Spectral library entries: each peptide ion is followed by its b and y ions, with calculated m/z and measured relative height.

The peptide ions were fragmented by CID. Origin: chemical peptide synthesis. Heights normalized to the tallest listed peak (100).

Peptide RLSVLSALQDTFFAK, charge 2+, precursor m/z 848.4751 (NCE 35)
(357.224,2.0%) = b3
(364.227,1.0%) = b7^2+
(365.218,16.0%) = y3
(420.769,3.0%) = b8^2+
(428.714,3.0%) = y7^2+
(456.293,6.0%) = b4
(484.798,3.0%) = b9^2+
(485.256,1.0%) = y8^2+
(512.287,9.0%) = y4
(542.311,3.0%) = b10^2+
(564.290,2.0%) = y10^2+
(569.377,16.0%) = b5
(592.835,18.0%) = b11^2+
(613.334,59.0%) = y5
(656.409,10.0%) = b6
(666.370,3.0%) = b12^2+
(670.366,1.0%) = y12^2+
(713.882,19.0%) = y13^2+
(727.446,20.0%) = b7
(728.361,18.0%) = y6
(739.904,4.0%) = b13^2+
(770.424,2.0%) = y14^2+
(775.422,4.0%) = b14^2+
(840.530,30.0%) = b8
(856.420,4.0%) = y7
(968.589,24.0%) = b9
(969.504,17.0%) = y8
(1040.541,5.0%) = y9
(1083.616,100.0%) = b10
(1127.573,9.0%) = y10
(1184.663,21.0%) = b11
(1240.657,5.0%) = y11
(1331.732,38.0%) = b12
(1339.726,1.0%) = y12
(1426.758,2.0%) = y13
(1478.800,31.0%) = b13
(1539.842,3.0%) = y14
(1549.837,29.0%) = b14

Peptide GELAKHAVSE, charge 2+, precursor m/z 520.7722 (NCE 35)
(148.060,2.0%) = y1
(187.071,14.0%) = b2
(235.092,69.0%) = y2
(300.155,17.0%) = b3
(318.677,1.0%) = b6^2+
(334.161,6.0%) = y3
(354.195,14.0%) = b7^2+
(371.193,18.0%) = b4
(403.730,32.0%) = b8^2+
(405.198,6.0%) = y4
(427.740,88.0%) = y8^2+
(447.246,53.0%) = b9^2+
(492.261,4.0%) = y9^2+
(499.287,3.0%) = b5
(542.257,13.0%) = y5
(636.346,3.0%) = b6
(670.352,25.0%) = y6
(707.383,31.0%) = b7
(741.389,35.0%) = y7
(806.452,100.0%) = b8
(854.473,14.0%) = y8
(893.484,5.0%) = b9

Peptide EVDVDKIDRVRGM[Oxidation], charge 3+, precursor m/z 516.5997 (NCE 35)
(166.053,3.0%) = y1
(229.118,4.0%) = b2
(317.676,26.0%) = y5^2+
(343.671,2.0%) = b6^2+
(344.145,1.0%) = b3
(375.190,7.0%) = y6^2+
(379.176,2.0%) = y3
(431.732,13.0%) = y7^2+
(443.214,2.0%) = b4
(457.727,2.0%) = b8^2+
(478.244,6.0%) = y4
(495.779,100.0%) = y8^2+
(553.293,70.0%) = y9^2+
(558.241,2.0%) = b5
(585.312,1.0%) = b10^2+
(602.827,31.0%) = y10^2+
(634.345,3.0%) = y5
(660.340,79.0%) = y11^2+
(663.362,2.0%) = b11^2+
(686.336,2.0%) = b6
(691.873,5.0%) = b12^2+
(709.875,3.0%) = y12^2+
(799.420,4.0%) = b7
(914.447,2.0%) = b8

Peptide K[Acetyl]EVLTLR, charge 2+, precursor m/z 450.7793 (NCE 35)
(175.119,7.0%) = y1
(288.203,10.0%) = y2
(300.155,36.0%) = b2
(301.205,3.0%) = y5^2+
(365.727,2.0%) = y6^2+
(389.251,29.0%) = y3
(399.224,36.0%) = b3
(502.335,49.0%) = y4
(512.308,7.0%) = b4
(601.403,100.0%) = y5
(613.356,3.0%) = b5
(726.440,3.0%) = b6
(730.446,11.0%) = y6

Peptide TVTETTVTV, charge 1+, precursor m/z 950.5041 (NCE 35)
(431.214,5.7%) = b4
(532.261,14.3%) = b5
(633.309,20.0%) = b6
(649.340,2.9%) = y6
(732.377,100.0%) = b7
(750.388,8.6%) = y7
(833.425,37.1%) = b8

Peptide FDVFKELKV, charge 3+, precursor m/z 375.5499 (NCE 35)
(118.086,2.0%) = y1
(244.658,2.0%) = y4^2+
(246.181,4.0%) = y2
(263.103,28.0%) = b2
(308.705,5.0%) = y5^2+
(319.171,5.0%) = b5^2+
(359.265,8.0%) = y3
(362.171,7.0%) = b3
(382.239,10.0%) = y6^2+
(383.692,1.0%) = b6^2+
(431.773,100.0%) = y7^2+
(488.308,10.0%) = y4
(489.287,86.0%) = y8^2+
(504.282,8.0%) = b8^2+
(509.239,3.0%) = b4
(616.403,2.0%) = y5
(637.334,1.0%) = b5
(763.471,1.0%) = y6

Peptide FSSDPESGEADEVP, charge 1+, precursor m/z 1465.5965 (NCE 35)
(936.358,3.0%) = b9
(1007.395,3.0%) = b10
(1029.437,5.0%) = y10
(1122.422,5.0%) = b11
(1251.465,11.0%) = b12
(1350.533,100.0%) = b13

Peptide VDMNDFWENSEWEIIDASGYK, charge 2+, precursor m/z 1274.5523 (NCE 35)
(367.198,3.0%) = y3
(454.230,19.0%) = y4
(460.186,2.0%) = b4
(525.267,34.0%) = y5
(575.213,8.0%) = b5
(591.295,2.0%) = y10^2+
(640.294,94.0%) = y6
(722.281,16.0%) = b6
(753.378,75.0%) = y7
(756.354,1.0%) = y13^2+
(866.462,58.0%) = y8
(908.361,27.0%) = b7
(913.915,4.0%) = y15^2+
(987.449,4.0%) = y16^2+
(995.504,67.0%) = y9
(1037.403,22.0%) = b8
(1101.984,6.0%) = y18^2+
(1151.446,19.0%) = b9
(1167.505,28.0%) = y19^2+
(1181.584,86.0%) = y10
(1225.018,3.0%) = y20^2+
(1238.478,14.0%) = b10
(1310.626,36.0%) = y11
(1367.521,16.0%) = b11
(1397.658,61.0%) = y12
(1511.701,98.0%) = y13
(1553.600,16.0%) = b12
(1640.744,100.0%) = y14
(1682.643,22.0%) = b13
(1795.727,30.0%) = b14
(1826.823,66.0%) = y15
(1908.811,29.0%) = b15
(1973.892,21.0%) = y16

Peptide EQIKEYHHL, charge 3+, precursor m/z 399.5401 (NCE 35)
(285.145,100.0%) = y4^2+
(413.714,80.0%) = y6^2+
(470.256,40.0%) = y7^2+
(533.259,20.0%) = b8^2+

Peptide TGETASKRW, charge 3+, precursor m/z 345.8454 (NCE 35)
(159.076,11.0%) = b2
(205.097,1.0%) = y1
(288.119,2.0%) = b3
(288.666,2.0%) = y4^2+
(324.185,2.0%) = y5^2+
(374.709,12.0%) = y6^2+
(416.220,2.0%) = b8^2+
(439.230,35.0%) = y7^2+
(467.741,100.0%) = y8^2+